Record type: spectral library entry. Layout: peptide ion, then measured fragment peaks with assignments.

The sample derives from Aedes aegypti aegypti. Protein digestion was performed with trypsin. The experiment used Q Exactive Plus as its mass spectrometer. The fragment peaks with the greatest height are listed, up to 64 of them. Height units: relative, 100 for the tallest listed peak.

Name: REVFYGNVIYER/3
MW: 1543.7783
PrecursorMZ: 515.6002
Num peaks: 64
102.055 5 immonium E
110.072 59
116.071 5
120.081 35 immonium F
126.055 8
129.102 23
130.087 9
136.076 100 immonium Y
141.102 9
147.113 11
158.093 4 y_1-NH3
169.096 9
169.133 6
172.072 6 internal GN
173.128 5
175.119 35 y_1
185.165 10
186.087 14
195.113 6
197.128 7
199.181 5
201.123 25 internal EV-CO
209.103 5
215.138 9
219.150 4
226.119 6
229.117 7 internal EV
235.118 5
237.124 6
243.134 5
249.159 13
265.118 5 internal YE-CO
288.203 10
293.112 5 internal YE
299.173 9
304.161 7 y_2
385.219 11 b_3
450.196 5 y_3-NH3
452.263 8
467.224 61 y_3
503.256 5
504.289 6 a_4
529.237 6
532.287 34 b_4
577.640 8
580.308 58 y_4
610.665 8
614.328 5
617.345 12
642.319 4
667.358 7 a_5
679.376 12 y_5
695.345 15 b_5
730.431 8
752.374 18 b_6
766.411 8
793.419 5 y_6
819.447 9
833.422 6 y_7-NH3
838.414 10 a_7
850.444 8 y_7
866.412 41 b_7
937.480 11
965.479 6 b_8
How sure: 0.99

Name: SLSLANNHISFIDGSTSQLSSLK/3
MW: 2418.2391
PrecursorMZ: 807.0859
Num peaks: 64
101.071 6 immonium Q
110.072 20 immonium H
120.081 26 immonium F
126.055 5
129.102 13 y_1-H2O
136.076 16
141.102 6
147.113 11 y_1
169.097 7
173.128 100 a_2
175.119 8
185.164 7
199.180 10
201.123 41 b_2
213.160 5
227.176 6
270.145 15 b_3-H2O
276.134 5
288.155 13 b_3
347.229 6 y_3
383.230 5 b_4-H2O
434.263 12 y_4
547.347 8 y_5
550.269 7
570.315 5
609.319 5 y_12-H2O^2
637.303 11
650.806 6
711.334 5
750.389 10
762.434 14 y_7
797.800 5
810.392 4
819.405 4 b_8-H2O
837.421 9 b_8
863.489 10 y_8
928.522 14
950.002 5
950.501 18 b_9
966.479 5
982.492 7
999.554 11
1007.534 21 y_10
1010.511 7
1012.485 4
1013.474 7
1037.533 6 b_10
1098.560 4
1101.549 6 y_21-NH3^2
1110.065 10 y_21^2
1110.569 17 y_21^2 isotope
1122.562 29 y_11
1125.549 5
1126.547 8
1139.609 5
1166.591 6
1167.590 7 b_11-NH3
1184.623 12
1196.625 6
1224.640 5
1225.602 7
1235.661 5 y_12
1293.622 6
1469.745 11 b_14
How sure: 0.99

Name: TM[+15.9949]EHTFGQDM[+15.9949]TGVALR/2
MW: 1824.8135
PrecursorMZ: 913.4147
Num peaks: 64
110.071 29 immonium H
126.055 7
127.039 12
138.055 9
145.050 11
163.060 10
175.119 26 y_1
185.092 5 b_2-CH4SO
204.086 16
214.053 6
221.102 8
239.113 11
249.092 12 b_2
267.108 16
288.203 9 y_2
350.143 5 a_3
359.239 18 y_3
378.134 10 b_3
423.198 6
451.192 12 b_4-CH4SO
487.198 13 a_4
515.190 23 b_4
515.326 12 y_5
534.227 7
552.241 19 b_5-CH4SO
572.214 5
598.224 11 b_5-H2O
616.238 20 b_5
616.375 8 y_6
624.344 7
681.300 9
683.843 7
692.853 14 y_13-CH4SO^2
699.414 17 y_7-CH4SO
715.841 9 y_13-H2O^2
724.848 15 y_13^2
725.351 16 y_13^2 isotope
735.306 6
745.295 9 b_6-H2O
748.366 6
757.874 6
763.300 7 b_6
763.425 9 y_7
780.363 6 y_14-H2O^2
814.431 9
840.408 16
849.412 57
859.393 9
863.898 7
872.409 30
872.909 41
878.433 8 y_8
881.413 100 p-CH4SO^2
895.420 6
904.405 17 p-H2O^2
942.493 8 y_9-CH4SO
957.923 6
999.530 32
1063.526 28 y_10
1146.590 32 y_11-CH4SO
1210.590 27 y_11
1212.574 5
1247.638 33 y_12-CH4SO
1311.638 28 y_12
How sure: 0.99